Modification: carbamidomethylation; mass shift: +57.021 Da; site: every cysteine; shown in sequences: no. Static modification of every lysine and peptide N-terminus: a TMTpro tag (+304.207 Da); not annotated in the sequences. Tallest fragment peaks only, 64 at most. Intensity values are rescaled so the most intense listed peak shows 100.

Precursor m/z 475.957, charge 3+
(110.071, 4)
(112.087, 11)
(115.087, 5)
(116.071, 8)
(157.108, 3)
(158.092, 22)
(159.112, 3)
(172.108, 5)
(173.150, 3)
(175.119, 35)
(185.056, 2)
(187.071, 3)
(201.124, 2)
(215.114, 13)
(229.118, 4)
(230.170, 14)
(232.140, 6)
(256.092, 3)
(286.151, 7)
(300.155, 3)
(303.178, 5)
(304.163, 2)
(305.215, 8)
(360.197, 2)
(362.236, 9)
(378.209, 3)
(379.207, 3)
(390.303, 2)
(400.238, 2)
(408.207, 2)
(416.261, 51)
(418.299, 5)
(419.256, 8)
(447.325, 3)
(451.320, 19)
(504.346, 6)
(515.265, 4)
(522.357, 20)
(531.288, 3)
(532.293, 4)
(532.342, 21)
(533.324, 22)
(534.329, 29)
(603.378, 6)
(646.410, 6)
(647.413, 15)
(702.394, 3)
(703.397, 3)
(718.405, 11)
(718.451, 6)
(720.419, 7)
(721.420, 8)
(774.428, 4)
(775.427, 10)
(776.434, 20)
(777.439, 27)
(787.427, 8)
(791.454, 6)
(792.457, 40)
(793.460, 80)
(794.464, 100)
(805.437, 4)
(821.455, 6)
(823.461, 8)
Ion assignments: whole tag 305.215; b1 362.236; b2 419.256; y1 451.320; a3 504.346; y2 522.357; b3 532.342; b4 603.378; b5 718.405; a6 777.439; b6-H2O 787.427; b6 805.437
Putative IDs:
* GGIADSVAK, 90%
Share of listed intensity explained: 19%
Bonds covered: 8 of 8
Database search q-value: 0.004
From protein: Rab3 GTPase-activating protein non-catalytic subunit (RAB3GAP2, Q9H2M9)
Organism: Homo sapiens
Measured neutral mass: 1424.849 Da

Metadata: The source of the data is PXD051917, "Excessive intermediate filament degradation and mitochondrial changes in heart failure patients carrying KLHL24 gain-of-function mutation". The sample analysed here came from Homo sapiens. Digestion was done with trypsin. These are HCD spectra acquired on Orbitrap Exploris 480.